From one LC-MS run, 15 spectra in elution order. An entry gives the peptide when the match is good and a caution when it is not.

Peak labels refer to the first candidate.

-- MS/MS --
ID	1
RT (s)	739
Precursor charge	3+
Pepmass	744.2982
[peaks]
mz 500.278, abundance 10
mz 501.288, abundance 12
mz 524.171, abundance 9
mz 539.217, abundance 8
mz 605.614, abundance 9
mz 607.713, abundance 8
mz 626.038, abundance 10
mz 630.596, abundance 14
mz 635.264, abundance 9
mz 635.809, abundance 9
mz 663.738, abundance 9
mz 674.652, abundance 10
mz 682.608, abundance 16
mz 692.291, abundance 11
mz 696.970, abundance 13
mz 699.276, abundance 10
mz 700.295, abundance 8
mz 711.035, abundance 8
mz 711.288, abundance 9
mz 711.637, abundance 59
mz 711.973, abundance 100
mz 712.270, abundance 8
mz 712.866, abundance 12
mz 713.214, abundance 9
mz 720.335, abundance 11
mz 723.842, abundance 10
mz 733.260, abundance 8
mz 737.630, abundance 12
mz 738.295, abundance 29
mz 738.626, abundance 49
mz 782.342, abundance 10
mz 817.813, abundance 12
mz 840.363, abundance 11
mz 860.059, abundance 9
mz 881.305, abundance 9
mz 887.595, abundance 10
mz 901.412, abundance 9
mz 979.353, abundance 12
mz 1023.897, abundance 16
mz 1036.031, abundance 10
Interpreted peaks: y4 at 500.278, y11(2+) at 635.809, y17(3+) at 682.608, b17(2+) at 979.353, precursor-98(3+) at 711.637, precursor-18(3+) at 738.295, precursor-17(3+) at 738.626, precursor-98(3+) 13C at 711.973
Best match: GQS[+79.9663]QTS[+79.9663]PDHRSDTSSPEVR
Confidence: long shot
Close rivals: GQSQT[+79.9663]S[+79.9663]PDHRSDTSSPEVR (long shot)
The peaks do not settle the modification site.

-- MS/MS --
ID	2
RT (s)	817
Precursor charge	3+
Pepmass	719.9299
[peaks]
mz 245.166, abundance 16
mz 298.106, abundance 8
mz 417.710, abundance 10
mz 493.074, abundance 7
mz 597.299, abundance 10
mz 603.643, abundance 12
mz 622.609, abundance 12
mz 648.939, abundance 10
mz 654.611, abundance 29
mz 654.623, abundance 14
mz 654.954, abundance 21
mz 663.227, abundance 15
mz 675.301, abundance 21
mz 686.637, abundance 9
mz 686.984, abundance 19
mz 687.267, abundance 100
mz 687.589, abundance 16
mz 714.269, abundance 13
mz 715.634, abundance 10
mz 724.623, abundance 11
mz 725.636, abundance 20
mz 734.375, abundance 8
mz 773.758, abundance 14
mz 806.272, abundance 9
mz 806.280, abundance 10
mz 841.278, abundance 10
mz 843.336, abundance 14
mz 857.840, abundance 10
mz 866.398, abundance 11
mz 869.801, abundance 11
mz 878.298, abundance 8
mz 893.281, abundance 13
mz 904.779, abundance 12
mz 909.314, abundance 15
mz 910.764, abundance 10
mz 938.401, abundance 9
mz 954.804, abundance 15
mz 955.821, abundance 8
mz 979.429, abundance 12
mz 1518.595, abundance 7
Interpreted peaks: y5 at 597.299, y11(2+) at 663.227, y15(2+) at 904.779, b15(2+) at 893.281, y8-18 at 938.401, precursor-98(3+) at 687.267
Best match: HIVS[+79.9663]NDSSDS[+79.9663]DDESHEPK
Confidence: long shot
Close rivals: HIVSNDS[+79.9663]SDS[+79.9663]DDESHEPK (long shot); HIVSNDSS[+79.9663]DS[+79.9663]DDESHEPK (long shot); HIVS[+79.9663]NDSS[+79.9663]DSDDESHEPK (long shot)
The peaks do not settle the modification site.

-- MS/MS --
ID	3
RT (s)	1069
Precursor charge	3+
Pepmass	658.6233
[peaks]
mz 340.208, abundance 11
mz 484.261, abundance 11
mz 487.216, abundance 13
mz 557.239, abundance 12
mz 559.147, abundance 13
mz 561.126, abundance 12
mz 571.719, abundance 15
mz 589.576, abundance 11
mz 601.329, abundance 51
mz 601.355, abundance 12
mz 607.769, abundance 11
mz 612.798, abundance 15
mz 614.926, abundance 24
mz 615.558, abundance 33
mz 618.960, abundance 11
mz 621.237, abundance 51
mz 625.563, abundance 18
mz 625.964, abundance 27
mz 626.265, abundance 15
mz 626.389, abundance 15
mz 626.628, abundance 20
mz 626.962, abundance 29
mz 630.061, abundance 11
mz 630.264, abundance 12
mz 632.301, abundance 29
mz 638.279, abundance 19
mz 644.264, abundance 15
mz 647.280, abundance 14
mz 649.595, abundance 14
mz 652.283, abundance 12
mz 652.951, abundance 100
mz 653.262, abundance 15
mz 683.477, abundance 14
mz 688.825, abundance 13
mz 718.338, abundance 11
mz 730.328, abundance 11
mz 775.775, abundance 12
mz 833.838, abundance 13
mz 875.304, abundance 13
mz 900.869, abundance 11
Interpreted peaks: y5 at 601.329, b10-98(2+) at 638.279, b12-98(2+) at 730.328, precursor-98(3+) at 625.964, precursor-17(3+) at 652.951
Best match: KVYQY[+79.9663]SNSRS[+79.9663]PSLER
Confidence: long shot
Close rivals: KVY[+79.9663]QYSNSRS[+79.9663]PSLER (long shot)
The peaks do not settle the modification site.

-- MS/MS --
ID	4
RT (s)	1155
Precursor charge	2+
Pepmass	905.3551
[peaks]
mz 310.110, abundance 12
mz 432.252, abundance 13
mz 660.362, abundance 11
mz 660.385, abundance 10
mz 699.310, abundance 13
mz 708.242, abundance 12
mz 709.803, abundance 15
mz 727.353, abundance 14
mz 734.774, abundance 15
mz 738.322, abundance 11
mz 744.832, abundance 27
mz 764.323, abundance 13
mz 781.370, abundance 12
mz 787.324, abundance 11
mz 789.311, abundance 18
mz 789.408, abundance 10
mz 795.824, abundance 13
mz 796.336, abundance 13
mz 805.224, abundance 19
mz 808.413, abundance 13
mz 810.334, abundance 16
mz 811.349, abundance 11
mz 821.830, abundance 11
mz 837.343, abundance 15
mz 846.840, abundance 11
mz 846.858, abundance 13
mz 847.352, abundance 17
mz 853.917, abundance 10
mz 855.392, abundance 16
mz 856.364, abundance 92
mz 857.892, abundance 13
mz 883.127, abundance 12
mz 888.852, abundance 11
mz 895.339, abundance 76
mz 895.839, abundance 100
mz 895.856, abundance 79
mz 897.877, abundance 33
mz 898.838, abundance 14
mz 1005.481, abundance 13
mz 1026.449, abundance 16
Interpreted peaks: y3 at 432.252, y5 at 660.362, y6 at 789.408, y8 at 1005.481, b7 at 805.224, precursor-98(2+) at 856.364
Best match: [-17.0265]-QGPPC[+57.0215]S[+79.9663]DSEEEVERK
Confidence: very likely
Molecular formula: C69H109N20O33PS; Residues whose order the peaks leave open: Q1-D7, S8-E9, E11-V12, E13-K15

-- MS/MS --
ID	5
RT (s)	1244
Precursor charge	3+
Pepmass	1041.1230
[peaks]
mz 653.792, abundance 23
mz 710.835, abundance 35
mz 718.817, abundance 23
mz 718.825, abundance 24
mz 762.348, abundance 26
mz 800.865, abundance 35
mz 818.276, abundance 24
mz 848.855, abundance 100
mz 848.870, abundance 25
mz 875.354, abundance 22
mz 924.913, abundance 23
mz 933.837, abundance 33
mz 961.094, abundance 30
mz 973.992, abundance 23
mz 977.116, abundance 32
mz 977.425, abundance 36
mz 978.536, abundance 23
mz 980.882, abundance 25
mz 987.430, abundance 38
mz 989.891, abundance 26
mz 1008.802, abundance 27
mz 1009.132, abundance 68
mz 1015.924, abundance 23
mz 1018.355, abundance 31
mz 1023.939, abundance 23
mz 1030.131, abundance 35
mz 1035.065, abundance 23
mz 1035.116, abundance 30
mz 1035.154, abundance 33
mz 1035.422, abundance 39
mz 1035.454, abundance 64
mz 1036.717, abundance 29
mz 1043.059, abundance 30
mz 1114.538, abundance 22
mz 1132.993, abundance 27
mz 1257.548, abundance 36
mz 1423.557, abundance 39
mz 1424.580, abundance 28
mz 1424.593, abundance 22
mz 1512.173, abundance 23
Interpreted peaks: y13(2+) at 718.817, y14(2+) at 762.348, b22(2+) at 1132.993, y16-18(2+) at 875.354, precursor-18(3+) at 1035.116, precursor-17(3+) at 1035.454
Best match: EDPQARPLEGSSSEDSPPEGQAPPSHS[+79.9663]PR
Confidence: toss-up
Close rivals: EDPQARPLEGSSSEDSPPEGQAPPS[+79.9663]HSPR (long shot)
The peaks do not settle the modification site.

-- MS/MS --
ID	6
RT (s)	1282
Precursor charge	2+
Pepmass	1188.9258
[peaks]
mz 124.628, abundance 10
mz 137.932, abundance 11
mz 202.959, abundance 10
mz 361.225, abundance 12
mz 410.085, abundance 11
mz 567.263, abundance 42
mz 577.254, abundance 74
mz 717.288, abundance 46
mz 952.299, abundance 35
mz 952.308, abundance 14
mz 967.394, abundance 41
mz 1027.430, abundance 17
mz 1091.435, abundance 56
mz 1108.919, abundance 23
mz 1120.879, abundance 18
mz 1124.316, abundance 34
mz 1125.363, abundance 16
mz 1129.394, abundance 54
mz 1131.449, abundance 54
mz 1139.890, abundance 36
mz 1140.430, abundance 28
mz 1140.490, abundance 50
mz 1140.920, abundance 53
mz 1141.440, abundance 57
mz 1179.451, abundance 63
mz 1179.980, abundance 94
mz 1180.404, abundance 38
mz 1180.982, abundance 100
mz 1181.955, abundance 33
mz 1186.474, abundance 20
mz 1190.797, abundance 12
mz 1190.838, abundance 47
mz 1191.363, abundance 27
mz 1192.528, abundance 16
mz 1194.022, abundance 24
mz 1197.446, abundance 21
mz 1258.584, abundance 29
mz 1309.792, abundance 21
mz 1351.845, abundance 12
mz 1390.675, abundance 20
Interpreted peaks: y4 at 567.263, y8 at 1027.430, b10 at 1124.316, precursor-17(2+) at 1180.404
Best match: HS[+79.9663]C[+57.0215]SPMGDGDPEAMEES[+79.9663]PRK
Confidence: toss-up
Close rivals: HSC[+57.0215]S[+79.9663]PMGDGDPEAMEES[+79.9663]PRK (long shot)
The peaks do not settle the modification site.

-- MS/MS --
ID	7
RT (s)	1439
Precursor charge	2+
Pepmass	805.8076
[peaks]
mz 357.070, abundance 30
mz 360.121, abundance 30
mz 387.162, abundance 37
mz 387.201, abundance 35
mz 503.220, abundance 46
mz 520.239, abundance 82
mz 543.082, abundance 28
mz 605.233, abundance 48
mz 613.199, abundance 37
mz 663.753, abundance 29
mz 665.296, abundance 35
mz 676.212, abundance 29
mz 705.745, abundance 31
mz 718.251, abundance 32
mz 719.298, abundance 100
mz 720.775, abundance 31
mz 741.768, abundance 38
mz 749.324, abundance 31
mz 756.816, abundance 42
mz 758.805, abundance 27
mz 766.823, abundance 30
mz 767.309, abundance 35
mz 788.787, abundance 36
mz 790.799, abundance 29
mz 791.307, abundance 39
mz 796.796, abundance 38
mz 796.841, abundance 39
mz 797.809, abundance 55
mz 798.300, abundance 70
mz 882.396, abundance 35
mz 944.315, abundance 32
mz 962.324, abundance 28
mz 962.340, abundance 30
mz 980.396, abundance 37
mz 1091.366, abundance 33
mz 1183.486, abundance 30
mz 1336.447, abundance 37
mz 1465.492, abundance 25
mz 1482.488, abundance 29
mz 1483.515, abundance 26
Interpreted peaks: y3 at 503.220, y5 at 719.298, y6 at 962.324, y7 at 1091.366, y10 at 1482.488, y10(2+) at 741.768, b4 at 520.239, b9(2+) at 676.212, y6-18 at 944.315, y10-17 at 1465.492, b3-18 at 387.201, precursor-98(2+) at 756.816, precursor-18(2+) at 796.796
Best match: KFEDEY[+79.9663]SEY[+79.9663]LK
Confidence: near certain
Molecular formula: C67H97N13O29P2; Residues whose order the peaks leave open: F2-D4, S7-E8, L10-K11

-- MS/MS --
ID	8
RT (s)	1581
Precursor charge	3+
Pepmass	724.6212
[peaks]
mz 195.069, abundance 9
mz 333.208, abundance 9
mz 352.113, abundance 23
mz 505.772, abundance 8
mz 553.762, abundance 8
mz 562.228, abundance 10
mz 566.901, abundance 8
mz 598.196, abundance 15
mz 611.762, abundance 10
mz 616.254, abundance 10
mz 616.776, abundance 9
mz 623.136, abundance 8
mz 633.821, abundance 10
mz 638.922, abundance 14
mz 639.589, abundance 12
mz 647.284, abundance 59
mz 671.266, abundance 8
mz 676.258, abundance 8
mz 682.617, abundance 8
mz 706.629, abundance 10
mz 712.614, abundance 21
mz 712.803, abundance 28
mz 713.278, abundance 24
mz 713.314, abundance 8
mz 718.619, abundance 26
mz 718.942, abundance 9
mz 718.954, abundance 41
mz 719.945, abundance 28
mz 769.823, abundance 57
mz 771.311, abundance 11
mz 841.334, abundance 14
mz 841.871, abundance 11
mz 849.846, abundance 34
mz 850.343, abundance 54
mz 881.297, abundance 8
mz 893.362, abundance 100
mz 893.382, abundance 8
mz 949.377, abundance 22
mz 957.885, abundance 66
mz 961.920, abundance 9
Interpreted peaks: y8(2+) at 611.762, y9(2+) at 647.284, y10(2+) at 712.803, y11(2+) at 769.823, y12(2+) at 849.846, y13(2+) at 893.362, y14(2+) at 957.885, y14(3+) at 638.922, y12-17(2+) at 841.334, y14-17(2+) at 949.377, precursor-18(3+) at 718.619, precursor-17(3+) at 718.942, precursor-18(3+) 13C at 718.954, y12(2+) 13C at 850.343
Best match: EQESC[+57.0215]NMANIREYY[+79.9663]ER
Confidence: toss-up
Close rivals: EQESC[+57.0215]NMANIREY[+79.9663]YER (long shot)
The peaks do not settle the modification site.

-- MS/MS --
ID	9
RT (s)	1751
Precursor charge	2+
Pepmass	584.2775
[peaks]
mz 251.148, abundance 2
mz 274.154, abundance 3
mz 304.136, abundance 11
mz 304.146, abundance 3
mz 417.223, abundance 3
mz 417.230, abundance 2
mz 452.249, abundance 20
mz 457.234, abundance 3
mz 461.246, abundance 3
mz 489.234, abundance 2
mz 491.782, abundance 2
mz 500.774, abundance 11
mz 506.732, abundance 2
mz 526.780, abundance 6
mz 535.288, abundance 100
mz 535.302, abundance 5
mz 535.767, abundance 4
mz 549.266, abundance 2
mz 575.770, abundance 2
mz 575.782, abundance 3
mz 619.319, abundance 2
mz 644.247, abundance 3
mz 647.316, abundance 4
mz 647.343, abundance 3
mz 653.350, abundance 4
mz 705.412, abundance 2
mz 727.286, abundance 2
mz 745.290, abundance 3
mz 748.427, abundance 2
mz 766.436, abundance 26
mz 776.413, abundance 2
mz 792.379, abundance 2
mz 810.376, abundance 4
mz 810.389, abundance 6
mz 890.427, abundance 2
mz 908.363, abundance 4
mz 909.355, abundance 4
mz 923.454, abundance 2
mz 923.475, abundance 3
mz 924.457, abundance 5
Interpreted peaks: y5 at 653.350, y6 at 766.436, y7(2+) at 452.249, y8(2+) at 500.774, b5 at 644.247, b6 at 745.290, b7 at 908.363, y6-18 at 748.427, b3-98 at 304.136, b4-98 at 417.223, b6-98 at 647.316, b6-18 at 727.286, b7-98 at 810.376, b8-98 at 923.454, precursor-98(2+) at 535.288, precursor-17(2+) at 575.770, internal HI at 251.148
Best match: S[+79.9663]PHIETYLK
Confidence: near certain
Molecular formula: C50H79N12O18P; Residues whose order the peaks leave open: L8-K9

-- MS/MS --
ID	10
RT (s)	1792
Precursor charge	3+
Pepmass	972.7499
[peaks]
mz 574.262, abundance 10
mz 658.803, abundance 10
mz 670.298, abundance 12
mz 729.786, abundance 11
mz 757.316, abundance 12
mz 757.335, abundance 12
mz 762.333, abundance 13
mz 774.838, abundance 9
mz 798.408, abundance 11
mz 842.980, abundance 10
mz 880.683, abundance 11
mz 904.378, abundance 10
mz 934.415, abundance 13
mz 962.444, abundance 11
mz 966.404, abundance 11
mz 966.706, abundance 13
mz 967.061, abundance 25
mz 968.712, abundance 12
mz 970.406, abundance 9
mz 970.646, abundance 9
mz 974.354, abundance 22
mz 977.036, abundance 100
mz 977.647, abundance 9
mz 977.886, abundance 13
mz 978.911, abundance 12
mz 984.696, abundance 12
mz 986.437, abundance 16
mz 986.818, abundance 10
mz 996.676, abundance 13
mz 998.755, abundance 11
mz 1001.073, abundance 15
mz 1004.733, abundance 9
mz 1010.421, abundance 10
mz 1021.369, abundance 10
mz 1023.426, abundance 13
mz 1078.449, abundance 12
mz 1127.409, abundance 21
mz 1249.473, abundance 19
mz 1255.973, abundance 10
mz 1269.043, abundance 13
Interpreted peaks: y5 at 670.298, y6 at 757.316, y8 at 986.437, y17(2+) at 977.886, b8 at 762.333, b10 at 962.444, precursor-17(3+) at 967.061
Best match: SQSSEGVSSLSSS[+79.9663]PSNSLETQSQSLS[+79.9663]R
Confidence: long shot
Close rivals: SQSSEGVSSLSSS[+79.9663]PSNSLETQSQS[+79.9663]LSR (long shot)
The peaks do not settle the modification site.

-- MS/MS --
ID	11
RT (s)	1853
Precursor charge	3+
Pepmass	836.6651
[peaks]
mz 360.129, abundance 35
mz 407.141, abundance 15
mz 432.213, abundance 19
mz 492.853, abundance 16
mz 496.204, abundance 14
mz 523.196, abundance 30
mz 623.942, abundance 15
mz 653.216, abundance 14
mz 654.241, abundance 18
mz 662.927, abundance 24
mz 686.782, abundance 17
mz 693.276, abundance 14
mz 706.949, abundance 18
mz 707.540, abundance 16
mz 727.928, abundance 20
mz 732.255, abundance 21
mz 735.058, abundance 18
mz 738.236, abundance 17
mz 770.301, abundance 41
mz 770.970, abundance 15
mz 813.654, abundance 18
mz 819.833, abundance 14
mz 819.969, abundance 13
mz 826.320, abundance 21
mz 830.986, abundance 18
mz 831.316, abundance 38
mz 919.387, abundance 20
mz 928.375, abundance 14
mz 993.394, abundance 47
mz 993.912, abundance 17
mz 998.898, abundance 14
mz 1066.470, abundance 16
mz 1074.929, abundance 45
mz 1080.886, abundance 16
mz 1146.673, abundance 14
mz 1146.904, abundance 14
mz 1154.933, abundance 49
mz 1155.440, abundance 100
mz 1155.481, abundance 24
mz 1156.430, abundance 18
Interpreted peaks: y12(2+) at 819.833, y15(2+) at 993.394, y16(2+) at 1074.929, y17(2+) at 1154.933, b3 at 360.129, b4 at 523.196, b5 at 654.241, y7-17(2+) at 432.213, precursor-17(3+) at 830.986, precursor-17(3+) 13C at 831.316, y17(2+) 13C at 1155.440
Best match: AQC[+57.0215]YMDTEQY[+79.9663]EEAVRDYEK
Confidence: likely
Close rivals: AQC[+57.0215]YMDTEQYEEAVRDY[+79.9663]EK (long shot)
The peaks do not settle the modification site.

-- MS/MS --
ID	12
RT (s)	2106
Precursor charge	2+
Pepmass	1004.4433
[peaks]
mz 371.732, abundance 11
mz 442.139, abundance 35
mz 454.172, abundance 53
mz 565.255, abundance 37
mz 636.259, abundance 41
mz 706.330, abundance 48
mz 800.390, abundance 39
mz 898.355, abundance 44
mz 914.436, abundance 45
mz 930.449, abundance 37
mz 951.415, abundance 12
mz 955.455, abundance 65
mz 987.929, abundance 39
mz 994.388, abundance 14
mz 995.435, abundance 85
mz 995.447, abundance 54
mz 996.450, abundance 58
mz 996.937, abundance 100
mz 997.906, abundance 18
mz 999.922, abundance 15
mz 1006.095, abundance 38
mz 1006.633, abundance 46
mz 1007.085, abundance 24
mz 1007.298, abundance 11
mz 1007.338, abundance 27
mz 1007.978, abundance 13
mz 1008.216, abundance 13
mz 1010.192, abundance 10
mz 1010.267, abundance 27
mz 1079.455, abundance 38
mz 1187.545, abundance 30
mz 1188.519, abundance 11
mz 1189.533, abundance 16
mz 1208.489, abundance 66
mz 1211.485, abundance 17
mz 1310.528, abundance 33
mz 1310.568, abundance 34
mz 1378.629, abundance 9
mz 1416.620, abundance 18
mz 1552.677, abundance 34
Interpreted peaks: y6 at 800.390, y9 at 1187.545, y12 at 1552.677, y13(2+) at 898.355, b5 at 706.330, b8 at 1079.455, b9 at 1208.489, precursor-98(2+) at 955.455, precursor-18(2+) at 995.435, internal TPY[+79.9663] at 442.139, internal PY[+79.9663]L at 454.172
Best match: VIY[+79.9663]HLDEEETPY[+79.9663]LVK
Confidence: very likely
Close rivals: VIY[+79.9663]HLDEEET[+79.9663]PYLVK (long shot)
The peaks do not settle the modification site.
Molecular formula: C86H132N18O33P2; Residues whose order the peaks leave open: V1-I2, H4-L5, T10-K15

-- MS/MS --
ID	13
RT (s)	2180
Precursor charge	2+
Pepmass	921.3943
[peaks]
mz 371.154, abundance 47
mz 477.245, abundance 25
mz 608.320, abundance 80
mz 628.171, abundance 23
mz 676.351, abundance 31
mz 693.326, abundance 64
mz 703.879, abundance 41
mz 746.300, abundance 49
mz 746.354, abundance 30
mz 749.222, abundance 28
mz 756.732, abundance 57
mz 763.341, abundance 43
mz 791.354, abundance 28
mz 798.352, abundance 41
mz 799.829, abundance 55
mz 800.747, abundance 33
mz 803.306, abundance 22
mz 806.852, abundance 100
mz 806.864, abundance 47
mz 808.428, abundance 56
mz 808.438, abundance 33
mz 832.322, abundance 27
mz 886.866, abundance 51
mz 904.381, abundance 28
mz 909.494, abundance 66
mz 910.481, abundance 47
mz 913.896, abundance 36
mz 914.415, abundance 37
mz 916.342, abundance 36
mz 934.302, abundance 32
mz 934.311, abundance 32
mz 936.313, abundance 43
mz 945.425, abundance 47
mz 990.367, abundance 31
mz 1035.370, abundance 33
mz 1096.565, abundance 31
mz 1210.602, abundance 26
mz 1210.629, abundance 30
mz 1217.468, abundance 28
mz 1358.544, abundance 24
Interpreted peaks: y6 at 608.320, y8 at 808.438, y9 at 909.494, y11 at 1210.602, b4-98 at 371.154
Best match: TES[+79.9663]AYDWTSLSSSSIK
Confidence: toss-up
Close rivals: T[+79.9663]ESAYDWTSLSSSSIK (long shot); TESAY[+79.9663]DWTSLSSSSIK (long shot)
The peaks do not settle the modification site.

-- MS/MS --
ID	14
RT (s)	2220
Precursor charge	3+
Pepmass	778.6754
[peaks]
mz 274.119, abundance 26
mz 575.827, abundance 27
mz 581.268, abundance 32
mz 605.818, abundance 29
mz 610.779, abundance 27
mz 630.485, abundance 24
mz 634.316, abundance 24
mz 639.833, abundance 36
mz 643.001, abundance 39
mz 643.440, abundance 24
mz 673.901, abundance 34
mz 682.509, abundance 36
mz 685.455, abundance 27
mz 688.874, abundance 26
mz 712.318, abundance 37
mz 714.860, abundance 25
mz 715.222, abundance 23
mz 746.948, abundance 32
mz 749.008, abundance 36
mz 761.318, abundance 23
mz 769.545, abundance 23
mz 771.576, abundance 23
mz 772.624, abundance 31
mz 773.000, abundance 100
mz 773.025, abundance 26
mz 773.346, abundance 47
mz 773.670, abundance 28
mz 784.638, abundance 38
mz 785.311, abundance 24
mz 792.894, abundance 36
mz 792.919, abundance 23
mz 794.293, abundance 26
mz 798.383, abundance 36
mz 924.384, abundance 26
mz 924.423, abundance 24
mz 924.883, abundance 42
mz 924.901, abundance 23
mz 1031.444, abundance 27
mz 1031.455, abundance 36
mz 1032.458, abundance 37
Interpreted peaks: y6 at 798.383, y15(2+) at 924.384, y17(2+) at 1031.455, b6 at 634.316, precursor-17(3+) at 773.000, y15(2+) 13C at 924.883
Best match: NSATLFSASDY[+79.9663]EVAPPEYHR
Confidence: toss-up

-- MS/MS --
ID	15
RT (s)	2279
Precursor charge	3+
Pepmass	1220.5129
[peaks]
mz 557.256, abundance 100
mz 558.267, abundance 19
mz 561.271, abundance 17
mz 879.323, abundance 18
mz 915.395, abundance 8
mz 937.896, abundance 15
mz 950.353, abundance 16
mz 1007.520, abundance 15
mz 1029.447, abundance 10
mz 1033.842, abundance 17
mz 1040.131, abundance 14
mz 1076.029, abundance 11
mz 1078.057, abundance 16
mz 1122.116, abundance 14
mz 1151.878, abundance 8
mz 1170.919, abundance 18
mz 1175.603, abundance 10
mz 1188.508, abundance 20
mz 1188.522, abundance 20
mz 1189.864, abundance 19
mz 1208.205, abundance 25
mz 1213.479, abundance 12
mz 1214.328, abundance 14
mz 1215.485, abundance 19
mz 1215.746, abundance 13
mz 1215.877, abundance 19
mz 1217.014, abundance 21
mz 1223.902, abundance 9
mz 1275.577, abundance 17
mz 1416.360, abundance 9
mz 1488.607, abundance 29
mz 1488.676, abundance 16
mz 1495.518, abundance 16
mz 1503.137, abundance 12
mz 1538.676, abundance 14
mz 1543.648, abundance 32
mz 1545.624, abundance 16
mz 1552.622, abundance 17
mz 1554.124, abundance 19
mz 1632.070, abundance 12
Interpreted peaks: y5 at 557.256, y8 at 915.395, y9 at 1029.447, b27-98(2+) at 1503.137, b27-17(2+) at 1543.648
Best match: QLHLEGAS[+79.9663]LELSDDDTESKTS[+79.9663]DVNETQPPQSE
Confidence: long shot
Close rivals: QLHLEGAS[+79.9663]LELSDDDTES[+79.9663]KTSDVNETQPPQSE (long shot); QLHLEGAS[+79.9663]LELS[+79.9663]DDDTESKTSDVNETQPPQSE (long shot); QLHLEGASLELS[+79.9663]DDDTESKTS[+79.9663]DVNETQPPQSE (long shot)
The peaks do not settle the modification site.

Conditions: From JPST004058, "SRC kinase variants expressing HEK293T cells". Sampled organism(s): Homo sapiens. Sample details: strain: HEK293T; material: cell lysate; extract: TiO2 phosphopeptide enrichment. Enzyme used for proteolysis: trypsin.